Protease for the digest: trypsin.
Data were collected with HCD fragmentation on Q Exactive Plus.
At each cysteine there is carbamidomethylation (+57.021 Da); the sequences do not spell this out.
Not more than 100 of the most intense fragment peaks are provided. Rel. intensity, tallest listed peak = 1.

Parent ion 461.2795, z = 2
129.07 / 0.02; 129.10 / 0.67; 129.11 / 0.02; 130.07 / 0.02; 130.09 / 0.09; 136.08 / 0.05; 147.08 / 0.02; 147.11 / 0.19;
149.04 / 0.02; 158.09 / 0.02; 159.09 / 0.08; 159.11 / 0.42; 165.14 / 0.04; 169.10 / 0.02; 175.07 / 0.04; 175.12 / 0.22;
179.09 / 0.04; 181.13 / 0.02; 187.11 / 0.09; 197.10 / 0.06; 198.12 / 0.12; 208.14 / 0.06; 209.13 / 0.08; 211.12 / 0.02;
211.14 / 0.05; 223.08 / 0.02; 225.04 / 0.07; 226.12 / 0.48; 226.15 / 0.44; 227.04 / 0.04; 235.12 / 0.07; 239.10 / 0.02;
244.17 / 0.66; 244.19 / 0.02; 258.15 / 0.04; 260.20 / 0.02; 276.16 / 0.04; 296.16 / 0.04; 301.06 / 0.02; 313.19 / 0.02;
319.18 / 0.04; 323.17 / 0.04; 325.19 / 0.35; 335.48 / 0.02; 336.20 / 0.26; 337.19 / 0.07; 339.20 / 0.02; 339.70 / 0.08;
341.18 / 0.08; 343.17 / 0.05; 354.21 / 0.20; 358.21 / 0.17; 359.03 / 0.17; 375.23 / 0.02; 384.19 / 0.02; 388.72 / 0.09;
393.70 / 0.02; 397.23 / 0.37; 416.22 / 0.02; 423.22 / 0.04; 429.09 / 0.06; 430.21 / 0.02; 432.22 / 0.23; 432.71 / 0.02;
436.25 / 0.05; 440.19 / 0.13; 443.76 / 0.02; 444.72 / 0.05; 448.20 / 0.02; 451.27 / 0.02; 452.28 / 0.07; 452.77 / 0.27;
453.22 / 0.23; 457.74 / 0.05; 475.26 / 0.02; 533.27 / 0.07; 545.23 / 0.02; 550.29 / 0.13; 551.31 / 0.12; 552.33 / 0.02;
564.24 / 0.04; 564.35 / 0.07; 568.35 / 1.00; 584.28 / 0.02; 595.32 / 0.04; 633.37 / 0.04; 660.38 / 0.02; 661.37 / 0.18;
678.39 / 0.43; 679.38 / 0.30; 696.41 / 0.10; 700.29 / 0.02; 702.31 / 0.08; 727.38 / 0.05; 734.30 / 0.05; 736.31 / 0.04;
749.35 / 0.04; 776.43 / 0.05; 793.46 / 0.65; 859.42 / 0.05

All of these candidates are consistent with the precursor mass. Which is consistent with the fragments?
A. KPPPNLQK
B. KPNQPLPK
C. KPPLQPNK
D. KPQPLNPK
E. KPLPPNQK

Option: D; peptide: KPQPLNPK.

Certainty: 99%
Matched peaks:
y1: 147.11
y2: 244.17
y3: 358.21
y5: 568.35
y6: 696.41
y7: 793.46
y7(2+): 397.23
b2: 226.15
b3: 354.21
b4: 451.27
b5: 564.35
b6: 678.39
b6(2+): 339.70
y1-H2O: 129.10
y1-NH3: 130.09
y3-NH3: 341.18
y5-NH3: 551.31
y7-NH3: 776.43
y7-NH3(2+): 388.72
b2-H2O: 208.14
b2-NH3: 209.13
b3-H2O: 336.20
b3-NH3: 337.19
b6-H2O: 660.38
b6-NH3: 661.37
prec-H2O(2+): 452.28
prec-NH3(2+): 452.77
int(PQ-CO): 198.12
int(PL): 211.14
int(PQ): 226.12
int(PQP): 323.17
int(PLN): 325.19
int(QPL): 339.20
int(PQPL): 436.25
int(PQPLN): 550.29